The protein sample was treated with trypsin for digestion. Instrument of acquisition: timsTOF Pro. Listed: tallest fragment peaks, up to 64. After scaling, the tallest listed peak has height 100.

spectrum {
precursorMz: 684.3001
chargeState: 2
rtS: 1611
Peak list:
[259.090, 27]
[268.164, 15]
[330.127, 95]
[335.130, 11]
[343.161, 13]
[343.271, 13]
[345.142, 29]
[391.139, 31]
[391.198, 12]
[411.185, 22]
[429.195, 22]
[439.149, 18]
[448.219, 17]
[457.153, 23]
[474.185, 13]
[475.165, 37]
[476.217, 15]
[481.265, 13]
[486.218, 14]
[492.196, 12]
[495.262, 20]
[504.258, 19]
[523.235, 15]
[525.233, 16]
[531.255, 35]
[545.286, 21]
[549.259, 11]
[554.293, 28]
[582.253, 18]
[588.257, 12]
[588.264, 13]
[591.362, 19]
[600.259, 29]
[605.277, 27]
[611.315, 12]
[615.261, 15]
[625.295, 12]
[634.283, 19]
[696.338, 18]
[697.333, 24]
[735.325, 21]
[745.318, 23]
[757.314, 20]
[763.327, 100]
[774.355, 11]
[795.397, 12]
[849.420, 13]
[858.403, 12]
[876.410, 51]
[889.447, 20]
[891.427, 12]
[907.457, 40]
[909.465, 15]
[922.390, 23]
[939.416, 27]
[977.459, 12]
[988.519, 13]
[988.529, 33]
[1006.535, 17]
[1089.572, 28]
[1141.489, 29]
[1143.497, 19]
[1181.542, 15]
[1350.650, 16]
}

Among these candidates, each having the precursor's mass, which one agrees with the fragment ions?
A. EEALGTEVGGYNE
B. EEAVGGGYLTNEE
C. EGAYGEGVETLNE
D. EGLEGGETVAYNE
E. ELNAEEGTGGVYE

The peptide is EEAVGGGYLTNEE (B). Ion types: b and y; matched: 2 for A, 12 for B, 3 for C, 4 for D and 0 for E.

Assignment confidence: 99%
Explained peaks: b_2 259.09; b_3 330.13; int TNE 345.14; y_3 391.14; int GGYL 391.20; b_4-H2O 411.19; b_4 429.20; y_4-H2O 474.19; y_4-NH3 475.17; b_5 486.22; y_4 492.20; b_6-H2O 525.23; b_7-H2O 582.25; y_5-NH3 588.26; b_7 600.26; y_5 605.28; a_8 735.33; b_8-H2O 745.32; b_8 763.33; b_9-H2O 858.40; b_9 876.41; y_9-NH3 922.39; y_9 939.42; b_10 977.46